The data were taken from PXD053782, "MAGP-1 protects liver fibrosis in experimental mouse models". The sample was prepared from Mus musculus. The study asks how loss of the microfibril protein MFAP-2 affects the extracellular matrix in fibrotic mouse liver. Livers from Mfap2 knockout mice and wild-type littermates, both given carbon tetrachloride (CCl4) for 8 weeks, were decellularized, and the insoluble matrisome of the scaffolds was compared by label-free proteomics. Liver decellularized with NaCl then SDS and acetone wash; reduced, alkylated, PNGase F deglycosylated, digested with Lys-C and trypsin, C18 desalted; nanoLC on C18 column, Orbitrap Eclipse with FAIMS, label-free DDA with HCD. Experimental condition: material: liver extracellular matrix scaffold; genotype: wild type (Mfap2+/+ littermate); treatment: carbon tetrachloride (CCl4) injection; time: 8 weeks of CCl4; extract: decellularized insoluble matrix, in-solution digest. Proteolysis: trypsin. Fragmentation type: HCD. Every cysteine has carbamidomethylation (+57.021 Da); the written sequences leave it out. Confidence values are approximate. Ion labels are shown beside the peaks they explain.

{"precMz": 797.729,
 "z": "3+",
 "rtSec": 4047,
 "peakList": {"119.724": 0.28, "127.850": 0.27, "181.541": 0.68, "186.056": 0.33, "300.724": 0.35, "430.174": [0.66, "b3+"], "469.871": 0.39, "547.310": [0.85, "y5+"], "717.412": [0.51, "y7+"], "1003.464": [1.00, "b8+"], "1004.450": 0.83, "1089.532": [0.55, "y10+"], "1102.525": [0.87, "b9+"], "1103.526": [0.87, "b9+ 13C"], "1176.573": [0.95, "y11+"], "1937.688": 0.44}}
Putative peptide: YEHPIFSEVISDQEAVSALEK, probability 90%
Modifications: none
Formula: C107H163N25O37
Explained intensity: 64%
Bond coverage: 7 of 20
Protein match: L-serine dehydratase/L-threonine deaminase (Sds, Q8VBT2)
Position in protein: 237-257
Organism: Mus musculus
Precursor neutral mass: 2390.165 Da